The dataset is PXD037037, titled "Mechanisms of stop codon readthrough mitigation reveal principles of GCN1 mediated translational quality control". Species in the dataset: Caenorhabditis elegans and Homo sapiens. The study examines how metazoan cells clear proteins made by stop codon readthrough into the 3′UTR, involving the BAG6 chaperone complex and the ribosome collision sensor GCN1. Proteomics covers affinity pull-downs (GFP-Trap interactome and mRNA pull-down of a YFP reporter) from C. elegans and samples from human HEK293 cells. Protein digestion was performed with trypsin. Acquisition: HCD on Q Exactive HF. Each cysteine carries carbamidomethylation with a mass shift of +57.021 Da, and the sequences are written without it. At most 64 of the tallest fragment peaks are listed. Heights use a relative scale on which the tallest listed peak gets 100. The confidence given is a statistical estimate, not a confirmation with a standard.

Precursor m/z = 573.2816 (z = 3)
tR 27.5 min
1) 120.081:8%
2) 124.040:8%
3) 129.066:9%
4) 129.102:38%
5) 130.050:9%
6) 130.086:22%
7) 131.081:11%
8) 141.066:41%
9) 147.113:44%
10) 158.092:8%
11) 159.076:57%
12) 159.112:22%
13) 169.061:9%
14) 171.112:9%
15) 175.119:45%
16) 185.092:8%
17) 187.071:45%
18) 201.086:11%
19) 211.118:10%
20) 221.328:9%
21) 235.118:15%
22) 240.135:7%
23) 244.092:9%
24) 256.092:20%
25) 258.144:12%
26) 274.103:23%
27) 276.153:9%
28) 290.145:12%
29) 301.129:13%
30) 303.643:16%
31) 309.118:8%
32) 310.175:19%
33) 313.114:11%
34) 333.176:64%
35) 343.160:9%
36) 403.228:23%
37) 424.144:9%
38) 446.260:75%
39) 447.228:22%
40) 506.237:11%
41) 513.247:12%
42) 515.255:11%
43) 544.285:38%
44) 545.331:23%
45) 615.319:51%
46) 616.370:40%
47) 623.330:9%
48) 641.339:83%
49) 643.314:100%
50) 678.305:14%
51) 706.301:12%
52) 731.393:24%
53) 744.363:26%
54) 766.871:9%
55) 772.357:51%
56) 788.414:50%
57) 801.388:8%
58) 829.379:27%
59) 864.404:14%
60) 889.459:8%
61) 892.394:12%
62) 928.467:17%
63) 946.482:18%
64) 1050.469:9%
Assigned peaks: 147.11 [y1 +K]; 276.15 [y2 +E]; 333.18 [y3 +G]; 446.26 [y4 +L]; 545.33 [y5 +V]; 616.37 [y6 +A]; 731.39 [y7 +D]; 788.41 [y8 +G]; 889.46 [y9 +T]; 946.48 [y10 +G]; 515.26 [b5]; 643.31 [b7 +GA]; 772.36 [b8 +E]; 829.38 [b9 +G]; 129.10 [y1-H2O]; 130.09 [y1-NH3]; 258.14 [y2-H2O]; 928.47 [y10-H2O]; 211.12 [b2-NH3]; 615.32 [a7]; 744.36 [a8]; 801.39 [a9]; 129.07 [internal-GA]; 131.08 [internal-TG-CO]; 141.07 [internal-TG-H2O]; 159.08 [internal-TG]; 169.06 [internal-EG-H2O]; 171.11 [internal-AV]; 187.07 [internal-EG]; 201.09 [internal-AE]; 244.09 [internal-GDA]; 256.09 [internal-TGD-H2O]; 274.10 [internal-TGD]; 343.16 [internal-GDAV]
Peptide call: ARETGGAEGTGDAVLGEK (near certain)
Molecular formula: C69H116N22O29 | Monoisotopic mass: 1716.8279 Da | Bond coverage: 12 of 17 | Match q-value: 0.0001 | Precursor neutral mass: 1716.823 Da | Residues whose order the peaks leave open: A1-G5, G6-A7